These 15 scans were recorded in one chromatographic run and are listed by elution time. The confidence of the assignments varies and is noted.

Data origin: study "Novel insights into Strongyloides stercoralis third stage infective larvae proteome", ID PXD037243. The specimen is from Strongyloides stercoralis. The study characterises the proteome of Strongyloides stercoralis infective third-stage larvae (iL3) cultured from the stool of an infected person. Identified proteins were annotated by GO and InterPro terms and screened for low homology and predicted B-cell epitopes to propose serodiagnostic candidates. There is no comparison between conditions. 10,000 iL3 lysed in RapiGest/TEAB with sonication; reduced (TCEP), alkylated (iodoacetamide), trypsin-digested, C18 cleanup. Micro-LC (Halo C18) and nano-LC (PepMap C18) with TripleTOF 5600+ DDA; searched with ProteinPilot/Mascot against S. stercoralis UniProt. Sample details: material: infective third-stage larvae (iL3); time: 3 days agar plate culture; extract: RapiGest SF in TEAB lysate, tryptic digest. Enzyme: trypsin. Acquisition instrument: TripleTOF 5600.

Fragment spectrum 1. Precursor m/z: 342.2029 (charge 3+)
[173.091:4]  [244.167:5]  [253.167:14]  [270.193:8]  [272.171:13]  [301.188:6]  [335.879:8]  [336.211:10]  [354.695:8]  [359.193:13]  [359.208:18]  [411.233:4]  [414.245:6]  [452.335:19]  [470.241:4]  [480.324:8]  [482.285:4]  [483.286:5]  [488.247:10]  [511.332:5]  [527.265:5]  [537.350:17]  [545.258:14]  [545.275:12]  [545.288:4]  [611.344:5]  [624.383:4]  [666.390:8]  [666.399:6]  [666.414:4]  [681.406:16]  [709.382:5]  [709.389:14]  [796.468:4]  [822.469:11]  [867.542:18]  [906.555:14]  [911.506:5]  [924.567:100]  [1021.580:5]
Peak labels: 253.167 -> b2-NH3+, 270.193 -> b2+, 272.171 -> y2+, 359.208 -> y3+, 452.335 -> a4+, 470.241 -> y4-H2O+, 480.324 -> b4+, 488.247 -> y4+, 527.265 -> y5-H2O+, 537.350 -> b5+, 545.275 -> y5+, 666.390 -> b6+, 911.506 -> y8+
Shortlist:
1. LRPLGESPR | 0.99

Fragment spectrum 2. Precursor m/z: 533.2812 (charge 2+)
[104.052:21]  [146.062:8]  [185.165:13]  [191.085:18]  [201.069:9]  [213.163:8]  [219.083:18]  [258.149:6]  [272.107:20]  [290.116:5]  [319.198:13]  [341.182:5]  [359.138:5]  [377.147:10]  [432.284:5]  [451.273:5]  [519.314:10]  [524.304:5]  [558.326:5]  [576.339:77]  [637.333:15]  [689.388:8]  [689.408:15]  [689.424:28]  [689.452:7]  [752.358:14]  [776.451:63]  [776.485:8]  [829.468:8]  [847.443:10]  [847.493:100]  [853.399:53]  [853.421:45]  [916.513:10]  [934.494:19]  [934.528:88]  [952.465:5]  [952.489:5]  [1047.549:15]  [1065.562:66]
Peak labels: 104.052 -> imm M, 191.085 -> a2+, 201.069 -> b2-H2O+, 219.083 -> b2+, 258.149 -> int SLG, 272.107 -> b3-H2O+, 290.116 -> b3+, 319.198 -> y3+, 359.138 -> b4-H2O+, 377.147 -> b4+, 432.284 -> y4+, 519.314 -> y5+, 558.326 -> y6-H2O+, 576.339 -> y6+, 689.424 -> y7+, 776.451 -> y8+, 829.468 -> y9-H2O+, 847.493 -> y9+, 916.513 -> y10-H2O+, 934.528 -> y10+, 1065.562 -> p+
Shortlist:
1. MSASLGSLATK | 0.50
2. MSASIGSLATK | 0.50

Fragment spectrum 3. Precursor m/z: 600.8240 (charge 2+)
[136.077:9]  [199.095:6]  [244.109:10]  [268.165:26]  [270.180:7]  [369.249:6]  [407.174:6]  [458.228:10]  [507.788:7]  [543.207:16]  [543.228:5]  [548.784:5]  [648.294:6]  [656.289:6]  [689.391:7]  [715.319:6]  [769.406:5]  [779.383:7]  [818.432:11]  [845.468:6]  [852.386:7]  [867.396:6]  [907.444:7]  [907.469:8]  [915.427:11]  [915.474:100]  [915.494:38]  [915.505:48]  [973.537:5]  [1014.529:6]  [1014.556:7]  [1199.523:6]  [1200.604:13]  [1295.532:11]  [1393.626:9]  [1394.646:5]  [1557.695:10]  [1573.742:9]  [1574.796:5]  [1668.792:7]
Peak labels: 268.165 -> b3-H2O+, 543.207 -> int PENSD, 656.289 -> int PENSDI, 689.391 -> y6+, 818.432 -> y7+, 915.474 -> y8+, 1014.556 -> y9+
Shortlist:
1. VSVPENSDIIK | 0.90

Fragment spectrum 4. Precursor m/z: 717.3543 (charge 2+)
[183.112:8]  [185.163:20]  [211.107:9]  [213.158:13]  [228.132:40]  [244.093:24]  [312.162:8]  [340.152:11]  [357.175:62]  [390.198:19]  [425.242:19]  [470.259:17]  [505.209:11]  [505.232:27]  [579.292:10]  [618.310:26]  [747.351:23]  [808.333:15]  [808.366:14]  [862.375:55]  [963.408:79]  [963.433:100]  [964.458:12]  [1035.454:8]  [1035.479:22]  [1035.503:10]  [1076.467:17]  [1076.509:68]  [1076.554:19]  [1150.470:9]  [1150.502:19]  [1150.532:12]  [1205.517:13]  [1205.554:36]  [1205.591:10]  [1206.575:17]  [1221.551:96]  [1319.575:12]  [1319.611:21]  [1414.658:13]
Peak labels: 185.163 -> a2+, 213.158 -> b2+, 579.292 -> y4+, 808.366 -> y6+, 1035.479 -> y9+, 1150.502 -> y10+, 1221.551 -> y11+
Shortlist:
1. IVADGGLNDEQFR | 0.90
Likely also present: INELTDELDNEK/2 at m/z 716.84, with 228.132 -> b2+, 357.175 -> b3+, 390.198 -> y3+, 470.259 -> b4+, 618.310 -> y5+, 747.351 -> y6+, 862.375 -> y7+, 1076.509 -> y9+, 1205.554 -> y10+

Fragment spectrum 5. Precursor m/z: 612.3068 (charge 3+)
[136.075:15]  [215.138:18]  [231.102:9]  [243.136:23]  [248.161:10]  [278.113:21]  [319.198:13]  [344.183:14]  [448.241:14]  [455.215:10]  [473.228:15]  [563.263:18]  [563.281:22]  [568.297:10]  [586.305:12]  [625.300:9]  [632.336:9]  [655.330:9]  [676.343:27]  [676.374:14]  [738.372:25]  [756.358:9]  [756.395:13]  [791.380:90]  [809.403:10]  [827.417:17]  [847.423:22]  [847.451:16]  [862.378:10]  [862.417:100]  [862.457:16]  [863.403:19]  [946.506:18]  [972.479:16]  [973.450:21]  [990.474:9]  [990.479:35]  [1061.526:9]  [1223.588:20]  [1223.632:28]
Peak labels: 215.138 -> a2+, 243.136 -> b2+, 248.161 -> y2+, 319.198 -> y3+, 344.183 -> b3+, 448.241 -> y4+, 455.215 -> b4-H2O+, 473.228 -> b4+, 563.263 -> y5+, 568.297 -> b5-H2O+, 586.305 -> b5+, 625.300 -> y12++, 655.330 -> b6-H2O+, 676.343 -> y6+, 791.380 -> y7+, 827.417 -> b8-H2O+, 862.417 -> y8+, 972.479 -> y9-H2O+, 973.450 -> y9-NH3+, 990.474 -> y9+, 1061.526 -> y10+
Shortlist:
1. LETELSTAQADLDEATK | 0.99

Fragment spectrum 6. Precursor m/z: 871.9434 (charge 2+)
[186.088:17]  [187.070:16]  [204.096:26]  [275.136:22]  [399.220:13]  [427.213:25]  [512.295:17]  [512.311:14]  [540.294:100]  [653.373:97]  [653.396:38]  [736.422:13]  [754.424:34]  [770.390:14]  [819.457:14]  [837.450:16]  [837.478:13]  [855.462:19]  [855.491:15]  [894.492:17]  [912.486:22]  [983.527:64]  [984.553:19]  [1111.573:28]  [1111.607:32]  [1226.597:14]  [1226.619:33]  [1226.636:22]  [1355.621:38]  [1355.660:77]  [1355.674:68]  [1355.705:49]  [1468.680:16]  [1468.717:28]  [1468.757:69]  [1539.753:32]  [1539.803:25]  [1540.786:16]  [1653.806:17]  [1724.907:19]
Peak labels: 186.088 -> y2-H2O+, 187.070 -> y2-NH3+, 204.096 -> y2+, 275.136 -> y3+, 427.213 -> b4+, 512.295 -> a5+, 540.294 -> b5+, 653.373 -> b6+, 736.422 -> b7-H2O+, 754.424 -> b7+, 770.390 -> b15++, 837.450 -> b8-H2O+, 855.462 -> b8+, 894.492 -> b9-H2O+, 912.486 -> b9+, 983.527 -> b10+, 1111.573 -> b11+, 1226.619 -> b12+, 1355.660 -> b13+, 1468.757 -> b14+, 1539.803 -> b15+, 1653.806 -> b16+
Shortlist:
1. AFAHLITTGAQDELANA | 0.99

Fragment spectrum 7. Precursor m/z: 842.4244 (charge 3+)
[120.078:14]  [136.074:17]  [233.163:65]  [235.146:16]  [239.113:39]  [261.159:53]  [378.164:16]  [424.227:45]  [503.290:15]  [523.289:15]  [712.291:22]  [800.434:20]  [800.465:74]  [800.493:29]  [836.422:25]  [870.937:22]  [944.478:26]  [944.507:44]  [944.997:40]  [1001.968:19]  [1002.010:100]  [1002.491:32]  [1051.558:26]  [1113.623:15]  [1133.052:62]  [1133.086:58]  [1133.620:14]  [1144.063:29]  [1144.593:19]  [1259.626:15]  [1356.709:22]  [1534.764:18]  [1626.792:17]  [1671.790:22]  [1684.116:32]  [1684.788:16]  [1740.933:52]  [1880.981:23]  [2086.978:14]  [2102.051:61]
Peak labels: 120.078 -> imm F, 239.113 -> b2+, 503.290 -> y4+, 836.422 -> y15++, 1144.063 -> y22++, 1144.593 -> y10+, 1259.626 -> y11+, 1534.764 -> y14+, 1671.790 -> y15+, 2086.978 -> y20+
Shortlist:
1. THTVTSGVAHGAFDNDIDALLNTR | 0.90

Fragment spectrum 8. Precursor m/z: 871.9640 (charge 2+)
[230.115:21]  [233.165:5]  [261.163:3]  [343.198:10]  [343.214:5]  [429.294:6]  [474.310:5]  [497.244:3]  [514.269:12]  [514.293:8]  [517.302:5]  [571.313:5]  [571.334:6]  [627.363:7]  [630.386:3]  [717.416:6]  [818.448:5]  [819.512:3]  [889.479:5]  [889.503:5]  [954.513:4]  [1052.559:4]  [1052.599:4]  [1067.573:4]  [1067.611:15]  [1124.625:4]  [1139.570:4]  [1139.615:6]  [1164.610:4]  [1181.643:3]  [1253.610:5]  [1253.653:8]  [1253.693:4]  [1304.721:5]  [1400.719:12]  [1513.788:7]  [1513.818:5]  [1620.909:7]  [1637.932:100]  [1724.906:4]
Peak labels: 230.115 -> b2+, 343.198 -> b3+, 517.302 -> y5+, 630.386 -> y6+, 717.416 -> y7+, 818.448 -> y8+, 889.503 -> y9+, 1052.559 -> y10+, 1139.615 -> y11+, 1253.653 -> y12+, 1400.719 -> y13+, 1513.788 -> y14+
Shortlist:
1. TQLFNSYATSLGLAEK | 0.90

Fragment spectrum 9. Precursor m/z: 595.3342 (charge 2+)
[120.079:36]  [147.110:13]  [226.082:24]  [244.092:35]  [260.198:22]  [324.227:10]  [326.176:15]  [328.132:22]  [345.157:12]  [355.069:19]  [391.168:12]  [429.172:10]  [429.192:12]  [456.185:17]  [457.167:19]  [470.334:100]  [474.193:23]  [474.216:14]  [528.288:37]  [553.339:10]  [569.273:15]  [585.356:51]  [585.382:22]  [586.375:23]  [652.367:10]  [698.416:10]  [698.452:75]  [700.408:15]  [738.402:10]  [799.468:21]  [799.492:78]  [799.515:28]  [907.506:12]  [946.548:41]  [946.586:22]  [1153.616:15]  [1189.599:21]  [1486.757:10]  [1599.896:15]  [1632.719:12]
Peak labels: 120.079 -> imm F, 226.082 -> b2-H2O+, 244.092 -> b2+, 260.198 -> y2+, 324.227 -> int PLL, 391.168 -> b3+, 470.334 -> y4+, 474.193 -> b4-H2O+, 585.356 -> y5+, 698.452 -> y6+, 799.492 -> y7+, 946.548 -> y8+
Shortlist:
1. ENFTLDPLLK | 0.99

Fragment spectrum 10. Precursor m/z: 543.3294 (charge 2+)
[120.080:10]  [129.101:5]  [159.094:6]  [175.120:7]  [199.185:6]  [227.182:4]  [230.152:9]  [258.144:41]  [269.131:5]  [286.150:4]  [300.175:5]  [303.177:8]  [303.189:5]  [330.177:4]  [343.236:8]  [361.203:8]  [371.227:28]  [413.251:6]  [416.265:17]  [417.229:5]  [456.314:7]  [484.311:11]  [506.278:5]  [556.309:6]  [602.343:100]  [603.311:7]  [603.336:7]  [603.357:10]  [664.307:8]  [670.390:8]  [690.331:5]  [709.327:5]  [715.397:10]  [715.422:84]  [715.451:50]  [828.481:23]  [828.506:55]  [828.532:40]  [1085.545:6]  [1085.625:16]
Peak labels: 159.094 -> imm W, 175.120 -> y1+, 230.152 -> a3+, 258.144 -> b3+, 286.150 -> y2-NH3+, 303.177 -> y2+, 343.236 -> a4+, 371.227 -> b4+, 413.251 -> int LIW, 416.265 -> y3+, 456.314 -> a5+, 484.311 -> b5+, 602.343 -> y4+, 670.390 -> b6+, 715.422 -> y5+, 828.506 -> y6+
Shortlist:
1. SGILIWIQR | 0.99

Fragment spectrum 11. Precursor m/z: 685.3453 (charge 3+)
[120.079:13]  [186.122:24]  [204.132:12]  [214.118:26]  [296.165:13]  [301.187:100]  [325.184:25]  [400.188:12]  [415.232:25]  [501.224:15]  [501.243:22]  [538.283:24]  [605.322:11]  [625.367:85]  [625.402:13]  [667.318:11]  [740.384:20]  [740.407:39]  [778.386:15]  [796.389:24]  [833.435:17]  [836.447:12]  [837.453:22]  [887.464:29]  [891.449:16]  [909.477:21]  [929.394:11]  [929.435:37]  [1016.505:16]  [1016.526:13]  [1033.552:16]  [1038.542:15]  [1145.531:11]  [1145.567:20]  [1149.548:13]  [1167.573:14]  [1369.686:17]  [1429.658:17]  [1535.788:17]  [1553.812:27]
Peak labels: 120.079 -> imm F, 186.122 -> a2+, 204.132 -> y2+, 214.118 -> b2+, 301.187 -> y3+, 400.188 -> b4+, 415.232 -> y4+, 501.224 -> b5+, 625.367 -> y6+, 740.384 -> y7+, 778.386 -> b8-H2O+, 796.389 -> b8+, 887.464 -> y8+, 891.449 -> b9-H2O+, 909.477 -> b9+, 1016.505 -> y9+, 1145.531 -> y10+, 1149.548 -> b11-H2O+, 1167.573 -> b11+, 1429.658 -> b13+, 1535.788 -> y14-H2O+, 1553.812 -> y14+
Shortlist:
1. NVGETPPTLEEFDPLNPGK | 0.99

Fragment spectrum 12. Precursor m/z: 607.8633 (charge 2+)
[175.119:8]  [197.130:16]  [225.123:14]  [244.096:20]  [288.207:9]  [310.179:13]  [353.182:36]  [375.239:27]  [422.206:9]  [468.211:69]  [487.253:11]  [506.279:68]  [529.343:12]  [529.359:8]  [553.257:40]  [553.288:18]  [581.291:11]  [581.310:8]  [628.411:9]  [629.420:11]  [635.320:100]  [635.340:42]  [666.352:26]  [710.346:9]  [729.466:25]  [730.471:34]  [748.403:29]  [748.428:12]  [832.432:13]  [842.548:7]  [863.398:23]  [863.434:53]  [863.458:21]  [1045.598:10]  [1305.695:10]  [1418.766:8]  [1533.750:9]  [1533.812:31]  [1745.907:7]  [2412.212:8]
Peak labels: 175.119 -> y1+, 288.207 -> y2+, 529.343 -> y5+, 628.411 -> y6+, 729.466 -> y7+, 842.548 -> y8+
Shortlist:
1. GLDSLTVGALLR | 0.90

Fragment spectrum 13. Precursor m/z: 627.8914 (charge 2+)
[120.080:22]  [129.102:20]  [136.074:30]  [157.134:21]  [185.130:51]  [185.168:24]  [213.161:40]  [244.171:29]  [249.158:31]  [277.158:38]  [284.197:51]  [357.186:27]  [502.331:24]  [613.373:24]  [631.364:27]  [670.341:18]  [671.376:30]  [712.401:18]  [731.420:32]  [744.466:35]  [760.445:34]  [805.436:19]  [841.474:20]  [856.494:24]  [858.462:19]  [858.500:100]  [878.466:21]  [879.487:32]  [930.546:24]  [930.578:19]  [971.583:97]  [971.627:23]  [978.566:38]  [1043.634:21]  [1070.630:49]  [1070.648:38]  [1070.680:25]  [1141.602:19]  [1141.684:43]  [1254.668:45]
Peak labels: 129.102 -> y1-H2O+, 157.134 -> a2+, 185.130 -> b2+, 284.197 -> b3+, 502.331 -> y4+, 631.364 -> y5+, 841.474 -> y7-NH3+, 858.500 -> y7+, 971.583 -> y8+, 978.566 -> b9-NH3+, 1070.648 -> y9+, 1141.684 -> y10+
Shortlist:
1. IAVLNIELELK | 0.99

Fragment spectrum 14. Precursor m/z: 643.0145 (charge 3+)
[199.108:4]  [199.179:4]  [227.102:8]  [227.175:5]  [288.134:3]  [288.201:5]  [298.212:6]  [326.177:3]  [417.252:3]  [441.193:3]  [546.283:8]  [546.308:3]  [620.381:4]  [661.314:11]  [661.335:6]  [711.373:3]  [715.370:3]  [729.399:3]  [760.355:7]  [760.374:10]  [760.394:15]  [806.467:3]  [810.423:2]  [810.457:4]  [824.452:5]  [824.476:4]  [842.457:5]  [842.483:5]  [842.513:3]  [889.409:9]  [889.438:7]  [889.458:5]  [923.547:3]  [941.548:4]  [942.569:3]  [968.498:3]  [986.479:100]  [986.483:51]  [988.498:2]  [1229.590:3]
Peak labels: 199.108 -> int PE-CO, 199.179 -> a2+, 227.102 -> int PE, 227.175 -> b2+, 288.134 -> int TW, 288.201 -> y2+, 298.212 -> b3+, 417.252 -> y3+, 546.283 -> y4+, 661.314 -> y5+, 760.374 -> y6+, 824.476 -> b8-H2O+, 842.483 -> b8+, 889.438 -> y7+, 923.547 -> b9-H2O+, 941.548 -> b9+, 986.479 -> y8+, 1229.590 -> y11+
Shortlist:
1. LLAITWSGVPEVDEEIR | 0.99

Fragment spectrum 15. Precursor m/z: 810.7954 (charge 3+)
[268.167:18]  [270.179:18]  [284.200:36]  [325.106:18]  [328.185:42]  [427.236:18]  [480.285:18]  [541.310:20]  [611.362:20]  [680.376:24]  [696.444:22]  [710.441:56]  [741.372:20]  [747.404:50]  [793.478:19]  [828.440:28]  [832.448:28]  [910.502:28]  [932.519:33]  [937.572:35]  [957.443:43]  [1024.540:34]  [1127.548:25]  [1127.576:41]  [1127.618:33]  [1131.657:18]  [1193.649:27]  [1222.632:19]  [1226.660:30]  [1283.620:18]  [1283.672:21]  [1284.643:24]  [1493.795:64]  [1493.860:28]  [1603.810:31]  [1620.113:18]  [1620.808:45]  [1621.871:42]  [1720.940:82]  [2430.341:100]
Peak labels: 268.167 -> int PLG, 284.200 -> b3+, 328.185 -> int LVD, 480.285 -> b5-H2O+, 541.310 -> y5+, 710.441 -> b7+, 747.404 -> y15++, 910.502 -> y18++, 937.572 -> b9+, 1024.540 -> y20++, 1127.576 -> y11+, 1226.660 -> y12+, 1283.672 -> y13+, 1493.795 -> y15+, 1621.871 -> y16+, 1720.940 -> y17+
Shortlist:
1. IGLVDLVVQPLGVGLESAEVGTHK | 0.90